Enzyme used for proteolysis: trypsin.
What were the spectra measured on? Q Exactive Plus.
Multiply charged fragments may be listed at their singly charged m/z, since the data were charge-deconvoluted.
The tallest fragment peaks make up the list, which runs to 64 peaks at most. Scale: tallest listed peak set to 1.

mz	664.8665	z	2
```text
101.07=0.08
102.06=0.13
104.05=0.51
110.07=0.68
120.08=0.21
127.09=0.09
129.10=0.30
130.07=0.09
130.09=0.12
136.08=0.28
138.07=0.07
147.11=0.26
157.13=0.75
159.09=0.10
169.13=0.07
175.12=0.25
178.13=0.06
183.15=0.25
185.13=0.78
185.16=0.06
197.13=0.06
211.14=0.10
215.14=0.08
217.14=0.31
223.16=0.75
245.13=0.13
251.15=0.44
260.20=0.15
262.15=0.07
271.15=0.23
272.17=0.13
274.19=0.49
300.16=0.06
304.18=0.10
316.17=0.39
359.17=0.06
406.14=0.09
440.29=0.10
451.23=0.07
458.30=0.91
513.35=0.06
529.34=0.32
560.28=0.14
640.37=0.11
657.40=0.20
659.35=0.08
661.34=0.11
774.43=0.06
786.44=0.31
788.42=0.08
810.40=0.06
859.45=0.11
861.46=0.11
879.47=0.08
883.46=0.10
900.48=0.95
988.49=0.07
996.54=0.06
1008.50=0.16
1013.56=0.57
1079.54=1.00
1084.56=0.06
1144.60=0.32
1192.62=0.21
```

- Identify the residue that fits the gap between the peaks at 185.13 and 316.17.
  That is a gap of 131.04, so it matches methionine (M) (residue mass 131.04).

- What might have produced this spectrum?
  ALMLNEQAPTLK - 0.99

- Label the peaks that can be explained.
  m/z 147.11: y1
m/z 260.20: y2
m/z 458.30: y4
m/z 529.34: y5
m/z 657.40: y6
m/z 786.44: y7
m/z 900.48: y8
m/z 1013.56: y9
m/z 1144.60: y10
m/z 185.13: b2
m/z 316.17: b3
m/z 129.10: y1-18
m/z 130.09: y1-17
m/z 440.29: y4-18
m/z 640.37: y6-17
m/z 883.46: y8-17
m/z 996.54: y9-17
m/z 157.13: a2
m/z 197.13: internal TL-18
m/z 215.14: internal TL
m/z 217.14: internal LM-28
m/z 245.13: internal LM
m/z 359.17: internal MLN
m/z 101.07: Imm-Q
m/z 102.06: Imm-E
m/z 104.05: Imm-M

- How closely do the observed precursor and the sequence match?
  Computed m/z 664.8658, giving +1.1 ppm error.

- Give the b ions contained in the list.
  b2 and b3.

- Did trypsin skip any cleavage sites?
  None.

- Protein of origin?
  D-mannonate oxidoreductase (DP202_19990, A0A330G5J1), residues 326 to 337 (not unique: other genes encoding it, 2).